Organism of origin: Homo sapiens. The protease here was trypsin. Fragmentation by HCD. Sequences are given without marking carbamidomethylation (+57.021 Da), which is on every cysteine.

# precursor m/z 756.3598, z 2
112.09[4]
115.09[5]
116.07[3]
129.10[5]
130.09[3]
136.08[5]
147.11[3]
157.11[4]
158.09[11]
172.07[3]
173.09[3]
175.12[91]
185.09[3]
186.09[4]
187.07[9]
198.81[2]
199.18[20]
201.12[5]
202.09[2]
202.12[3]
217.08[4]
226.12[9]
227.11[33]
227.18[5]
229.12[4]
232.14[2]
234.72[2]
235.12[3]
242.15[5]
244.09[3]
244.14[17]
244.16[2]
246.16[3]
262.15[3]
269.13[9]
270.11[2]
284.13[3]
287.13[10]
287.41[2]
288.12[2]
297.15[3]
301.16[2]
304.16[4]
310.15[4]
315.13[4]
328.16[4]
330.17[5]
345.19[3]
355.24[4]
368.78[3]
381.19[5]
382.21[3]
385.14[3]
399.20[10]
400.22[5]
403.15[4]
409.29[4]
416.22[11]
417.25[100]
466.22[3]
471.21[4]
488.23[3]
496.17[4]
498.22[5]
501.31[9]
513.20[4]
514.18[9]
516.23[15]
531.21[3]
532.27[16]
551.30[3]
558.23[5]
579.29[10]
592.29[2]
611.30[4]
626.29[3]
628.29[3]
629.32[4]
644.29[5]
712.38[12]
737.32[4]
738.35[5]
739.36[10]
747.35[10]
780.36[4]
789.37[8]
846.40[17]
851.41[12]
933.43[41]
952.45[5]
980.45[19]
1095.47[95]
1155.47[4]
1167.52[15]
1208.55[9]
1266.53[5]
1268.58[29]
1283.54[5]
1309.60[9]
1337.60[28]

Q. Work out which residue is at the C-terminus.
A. Arginine, symbol R.

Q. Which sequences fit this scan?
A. {"SRTAYSGGAEDLER": "confident"}

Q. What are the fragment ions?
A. 112.09 = Imm-R-NH3, 136.08 = Imm-Y, 157.11 = y1-H2O, 158.09 = y1-NH3, 173.09 = int. TA, 175.12 = y1, 186.09 = int. GGA, 201.12 = int. DL-CO, 227.11 = b2-NH3, 229.12 = int. DL, 244.14 = b2, 287.13 = y2-NH3, 304.16 = y2, 315.13 = int. GGAE, 328.16 = b3-NH3, 345.19 = b3, 399.20 = b4-NH3, 400.22 = y3-NH3, 416.22 = b4, 417.25 = y3, 532.27 = y4, 551.30 = a5, 579.29 = b5, 626.29 = y12-NH3++, 644.29 = y5-NH3, 747.35 = parent-H2O++, 780.36 = b8, 789.37 = y7, 846.40 = y8, 851.41 = b9, 933.43 = y9, 952.45 = a10, 980.45 = b10, 1095.47 = b11, 1167.52 = y11, 1208.55 = b12, 1268.58 = y12, 1309.60 = a13, 1337.60 = b13

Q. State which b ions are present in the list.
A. b2, b3, b4, b5, b8, b9, b10, b11, b12 and b13.

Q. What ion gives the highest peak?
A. The ion at m/z 417.25 is y3, corresponding to the last 3 residues (LER), charge 1+.

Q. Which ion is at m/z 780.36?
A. What appears at m/z 780.36 is b8, namely the first 8 residues (SRTAYSGG), charge 1+.